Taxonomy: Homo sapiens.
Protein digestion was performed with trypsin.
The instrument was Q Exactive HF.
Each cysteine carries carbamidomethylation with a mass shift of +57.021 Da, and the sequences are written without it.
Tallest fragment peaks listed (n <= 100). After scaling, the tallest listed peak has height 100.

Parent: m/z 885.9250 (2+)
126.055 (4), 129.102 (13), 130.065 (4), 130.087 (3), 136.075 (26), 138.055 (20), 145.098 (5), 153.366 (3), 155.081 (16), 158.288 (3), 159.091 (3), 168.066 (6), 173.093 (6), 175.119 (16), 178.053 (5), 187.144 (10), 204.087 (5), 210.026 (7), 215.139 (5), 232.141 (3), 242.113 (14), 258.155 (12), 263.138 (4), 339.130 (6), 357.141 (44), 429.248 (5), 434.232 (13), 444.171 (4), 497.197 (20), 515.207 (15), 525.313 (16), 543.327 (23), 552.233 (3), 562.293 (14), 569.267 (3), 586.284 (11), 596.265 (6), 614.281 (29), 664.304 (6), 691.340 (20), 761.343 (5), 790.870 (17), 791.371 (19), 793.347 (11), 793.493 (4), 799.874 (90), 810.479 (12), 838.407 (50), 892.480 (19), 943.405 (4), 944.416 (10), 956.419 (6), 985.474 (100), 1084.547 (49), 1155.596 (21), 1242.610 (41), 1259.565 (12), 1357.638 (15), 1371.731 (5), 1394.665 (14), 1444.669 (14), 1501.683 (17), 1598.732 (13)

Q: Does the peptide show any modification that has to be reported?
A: No, there is none to report.

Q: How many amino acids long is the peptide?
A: The peptide has 17 residues.

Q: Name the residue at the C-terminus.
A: Arginine (R).

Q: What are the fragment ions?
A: 175.119 y1 +R, 434.232 y4 +GTT, 562.293 y5 +Q, 691.340 y6 +E, 838.407 y7 +F, 985.474 y8 +F, 1084.547 y9 +V, 1155.596 y10 +A, 1242.610 y11 +S, 1357.638 y12 +D, 1444.669 y13 +S, 1501.683 y14 +G, 1598.732 y15 +P, 799.874 y15++, 173.093 b2 +TA, 258.155 y2-H2O, 790.870 y15-H2O++, 791.371 y15-NH3++, 155.081 b2-H2O, 145.098 a2, 242.113 internal-PGS, 357.141 internal-PGSD, 444.171 internal-PGSDS, 515.207 internal-PGSDSA

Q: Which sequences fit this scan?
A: TAPGSDSAVFFEQGTTR
Probability correct: 90%

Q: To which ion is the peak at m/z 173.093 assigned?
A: Assignment for m/z 173.093: b2, i.e. the first 2 residues (TA), charge 1+.